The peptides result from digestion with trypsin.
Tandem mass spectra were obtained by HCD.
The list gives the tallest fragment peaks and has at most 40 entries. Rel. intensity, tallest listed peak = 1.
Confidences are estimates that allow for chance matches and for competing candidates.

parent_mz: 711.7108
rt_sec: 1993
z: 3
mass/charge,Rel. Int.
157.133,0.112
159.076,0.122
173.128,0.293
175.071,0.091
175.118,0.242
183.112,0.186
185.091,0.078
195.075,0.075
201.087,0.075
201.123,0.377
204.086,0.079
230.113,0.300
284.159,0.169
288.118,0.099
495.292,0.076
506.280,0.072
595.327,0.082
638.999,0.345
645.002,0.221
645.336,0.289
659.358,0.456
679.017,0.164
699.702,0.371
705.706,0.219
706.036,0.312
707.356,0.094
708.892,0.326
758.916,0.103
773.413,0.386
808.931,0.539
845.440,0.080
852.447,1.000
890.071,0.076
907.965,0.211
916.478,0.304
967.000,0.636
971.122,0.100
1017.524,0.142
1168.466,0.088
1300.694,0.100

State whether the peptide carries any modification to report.
The answer is no.

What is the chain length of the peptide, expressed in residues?
Peptide length = 20 residues.

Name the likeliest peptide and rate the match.
VTTQSAEVGAAETTLTELRR
Reliability: high, 99%
Runners-up: none in contention

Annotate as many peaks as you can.
* 852.447 = y16++
* 967.000 = y18++
* 808.931 = y15++
* 659.358 = y12++
* 773.413 = y14++
* 201.123 = b2
* 708.892 = y13++
* 706.036 = p-NH3+++
* 916.478 = y17++
* 230.113 = int TQ
* 173.128 = a2
* 645.336 = y18+++ isotope
* 175.118 = y1
* 645.002 = y18+++
* 705.706 = p-H2O+++
* 907.965 = y17-NH3++
* 183.112 = b2-H2O
* 284.159 = b3-H2O
* 1017.524 = y19++
* 159.076 = int SA
* 288.118 = int SAE
* 595.327 = y10++
* 495.292 = y8++
* 201.087 = int AE